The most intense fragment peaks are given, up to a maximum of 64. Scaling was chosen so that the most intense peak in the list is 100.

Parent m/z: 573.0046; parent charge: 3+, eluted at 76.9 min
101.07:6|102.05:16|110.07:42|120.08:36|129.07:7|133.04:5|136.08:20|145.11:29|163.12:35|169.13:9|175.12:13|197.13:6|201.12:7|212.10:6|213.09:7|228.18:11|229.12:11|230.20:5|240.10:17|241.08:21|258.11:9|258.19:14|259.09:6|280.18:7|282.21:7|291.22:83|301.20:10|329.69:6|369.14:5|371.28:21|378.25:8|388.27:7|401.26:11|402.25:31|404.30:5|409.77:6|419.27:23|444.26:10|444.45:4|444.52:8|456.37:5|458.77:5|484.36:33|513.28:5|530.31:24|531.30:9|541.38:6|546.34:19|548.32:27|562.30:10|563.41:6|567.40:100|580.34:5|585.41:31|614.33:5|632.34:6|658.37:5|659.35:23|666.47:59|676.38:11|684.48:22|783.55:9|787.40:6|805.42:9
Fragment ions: 291.22 [y(1) +K[+144.1021]], 419.27 [y(2) +Q], 548.32 [y(3) +E], 676.38 [y(4) +Q], 805.42 [y(5) +E], 258.19 [b(1) +[+144.1021]-I], 371.28 [b(2) +I], 484.36 [b(3) +I], 585.41 [b(4) +T], 684.48 [b(5) +V], 783.55 [b(6) +V], 401.26 [y(2)-H2O], 402.25 [y(2)-NH3], 530.31 [y(3)-H2O], 531.30 [y(3)-NH3], 658.37 [y(4)-H2O], 659.35 [y(4)-NH3], 329.69 [y(4)-H2O²⁺], 787.40 [y(5)-H2O], 567.40 [b(4)-H2O], 666.47 [b(5)-H2O], 230.20 [a(1)], 456.37 [a(3)], 201.12 [internal TV], 229.12 [internal VE], 240.10 [internal EQ-H2O], 241.08 [internal EE-H2O], 258.11 [internal EQ], 259.09 [internal EE], 101.07 [imm Q], 102.05 [imm E], 145.11 [intact tag]
Best match: [+144.1021]-IIITVVEEQEQK[+144.1021]
Match confidence: confident
Modifications: an iTRAQ 4-plex tag on the N-terminus and an iTRAQ 4-plex tag on K12
Monoisotopic mass: 1715.9913 Da
Protein: Plectin (PLEC, Q15149)
Protein positions: 3095-3106

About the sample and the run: The sample was sourced from Homo sapiens. Sample conditions: strain: HCT116; material: cells; health: colorectal cancer; itraq mix: metastatic clone (116, 117) vs non-metastatic parent clone (114, 115). Proteins were subjected to digestion with trypsin. The data come from LTQ Orbitrap Velos.